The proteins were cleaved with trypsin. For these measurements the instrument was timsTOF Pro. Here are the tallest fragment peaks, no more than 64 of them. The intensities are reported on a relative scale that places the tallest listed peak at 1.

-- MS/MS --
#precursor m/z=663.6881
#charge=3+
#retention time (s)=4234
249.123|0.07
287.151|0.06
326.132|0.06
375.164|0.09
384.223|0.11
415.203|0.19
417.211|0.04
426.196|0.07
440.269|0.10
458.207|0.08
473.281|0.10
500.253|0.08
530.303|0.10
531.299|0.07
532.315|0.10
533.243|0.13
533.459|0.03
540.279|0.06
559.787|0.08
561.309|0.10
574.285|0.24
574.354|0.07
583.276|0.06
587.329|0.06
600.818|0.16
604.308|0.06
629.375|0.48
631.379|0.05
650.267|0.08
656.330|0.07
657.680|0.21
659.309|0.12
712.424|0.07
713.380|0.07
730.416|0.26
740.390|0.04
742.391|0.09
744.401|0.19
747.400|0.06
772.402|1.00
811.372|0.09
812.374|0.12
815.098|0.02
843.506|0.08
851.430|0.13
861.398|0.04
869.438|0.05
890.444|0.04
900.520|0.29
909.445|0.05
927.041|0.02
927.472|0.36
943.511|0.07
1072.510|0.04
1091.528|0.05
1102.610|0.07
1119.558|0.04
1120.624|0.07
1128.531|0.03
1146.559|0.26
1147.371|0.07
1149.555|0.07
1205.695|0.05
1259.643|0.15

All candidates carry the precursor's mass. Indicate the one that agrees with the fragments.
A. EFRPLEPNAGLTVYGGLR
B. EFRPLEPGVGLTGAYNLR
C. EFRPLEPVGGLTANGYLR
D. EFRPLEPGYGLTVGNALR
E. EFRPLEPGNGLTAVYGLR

Best fit: D

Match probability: 99%
Ion assignments: a2 249.123, int(PGYG) 375.164, b3-H2O 415.203, y4 473.281, y5 530.303, y12-NH3^2+ 600.818, y6 629.375, prec-H2O^3+ 657.680, y7-NH3 713.380, y7 730.416, a6 744.401, b6 772.402, y8 843.506, b16^2+ 851.430, b7 869.438, y9 900.520, b8-NH3 909.445, b9-NH3 1072.510, y11-H2O 1102.610, y11 1120.624, b10-H2O 1128.531, b10 1146.559, b11 1259.643